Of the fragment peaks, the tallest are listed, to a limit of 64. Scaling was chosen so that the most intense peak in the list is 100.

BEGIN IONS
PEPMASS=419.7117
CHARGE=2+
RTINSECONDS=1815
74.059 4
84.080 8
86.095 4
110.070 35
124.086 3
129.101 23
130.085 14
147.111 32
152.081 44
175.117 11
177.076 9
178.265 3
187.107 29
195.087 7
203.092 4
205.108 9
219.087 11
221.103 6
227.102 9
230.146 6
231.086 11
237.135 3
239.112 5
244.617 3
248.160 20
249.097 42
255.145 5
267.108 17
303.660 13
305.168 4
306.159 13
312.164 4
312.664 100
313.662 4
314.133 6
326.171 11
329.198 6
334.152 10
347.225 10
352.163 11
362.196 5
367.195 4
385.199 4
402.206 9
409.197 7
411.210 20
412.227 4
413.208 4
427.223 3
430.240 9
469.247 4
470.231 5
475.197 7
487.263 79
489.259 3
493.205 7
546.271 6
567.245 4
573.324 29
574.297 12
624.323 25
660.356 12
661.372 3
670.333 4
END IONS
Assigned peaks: y1 +R at 175.117, y3 +GP at 329.198, y4 +T at 430.240, y5 +G at 487.263, y6 +H at 624.323, y6²⁺ at 312.664, y7²⁺ +V at 362.196, b3 +DVH at 352.163, b6 +GTG at 567.245, y2-NH3 at 255.145, y3-NH3 at 312.164, y4-H2O at 412.227, y4-NH3 at 413.208, y5-H2O at 469.247, y5-NH3 at 470.231, y6-H2O²⁺ at 303.660, b3-H2O at 334.152, a2 at 187.107, int(HG) at 195.087, int(VH) at 237.135, immonium T at 74.059, immonium H at 110.070
Candidate sequences:
* DVHGTGPR - high, 99%
Modifications: none | Precursor error: -0.6 ppm | Share of listed intensity explained: 45% | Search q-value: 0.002 | Neutral mass: 837.409 Da

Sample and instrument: Recorded for this sample: organism: Saccharomyces cerevisiae. Digestion enzyme: trypsin. Fragmentation type: HCD.